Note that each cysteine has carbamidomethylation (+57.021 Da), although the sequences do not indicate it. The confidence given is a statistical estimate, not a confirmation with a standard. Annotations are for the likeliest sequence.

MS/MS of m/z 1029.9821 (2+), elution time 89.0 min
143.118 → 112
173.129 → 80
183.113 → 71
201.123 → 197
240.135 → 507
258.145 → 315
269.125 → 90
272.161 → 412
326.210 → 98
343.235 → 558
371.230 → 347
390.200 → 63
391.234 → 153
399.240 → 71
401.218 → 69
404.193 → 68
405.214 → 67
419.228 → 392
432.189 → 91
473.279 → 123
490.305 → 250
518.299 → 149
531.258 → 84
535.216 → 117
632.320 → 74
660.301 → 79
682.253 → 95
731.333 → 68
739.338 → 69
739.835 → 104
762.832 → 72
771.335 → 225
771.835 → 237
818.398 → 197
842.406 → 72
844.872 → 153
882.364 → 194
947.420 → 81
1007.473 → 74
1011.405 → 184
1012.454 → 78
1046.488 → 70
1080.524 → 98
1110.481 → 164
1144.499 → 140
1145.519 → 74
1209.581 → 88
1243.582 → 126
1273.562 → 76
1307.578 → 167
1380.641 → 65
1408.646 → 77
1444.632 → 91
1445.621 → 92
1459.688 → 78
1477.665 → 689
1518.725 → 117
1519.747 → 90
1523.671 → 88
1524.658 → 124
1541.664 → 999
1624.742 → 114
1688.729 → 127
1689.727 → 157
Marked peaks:
535.216 y4
682.253 y5 +M[Oxidation]
882.364 y7 +SI
1011.405 y8 +E
1110.481 y9 +V
1541.664 y13
771.335 y13++
1688.729 y14 +F
844.872 y14++
201.123 b2 +VT
258.145 b3 +G
371.230 b4 +L
518.299 b5 +F
731.333 y6-CH4SO
1046.488 y9-CH4SO
1477.665 y13-CH4SO
739.338 y13-CH4SO++
1624.742 y14-CH4SO
183.113 b2-H2O
240.135 b3-H2O
173.129 a2
343.235 a4
490.305 a5
269.125 PGN internal
272.161 TGL internal
419.228 TGLF internal
432.189 PGNY internal
531.258 PGNYV internal
660.301 PGNYVE internal
739.835 y13-CH4SO++ iso1
771.835 y13++ iso1
1689.727 y14 iso1
Sequence: VTGLFPGNYVESIM[Oxidation]HYTD
Match probability: 0.99
Modifications: oxidation on M14; Theoretical neutral mass: 2057.9404 Da; Precursor error: +4.5 ppm; Cleavages seen: 9 of 17; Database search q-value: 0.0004; Protein: Abl interactor 1 (ABI1, Q8IZP0); Species: Homo sapiens; Neutral mass: 2057.950 Da; Stretches of unproven order: V1-T2, P6-Y9, S12-I13, H15-D18

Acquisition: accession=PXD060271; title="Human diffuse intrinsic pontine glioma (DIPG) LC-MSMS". Sample origin: Homo sapiens. Protease: trypsin. Acquisition details: instrument Q Exactive HF, fragmentation HCD.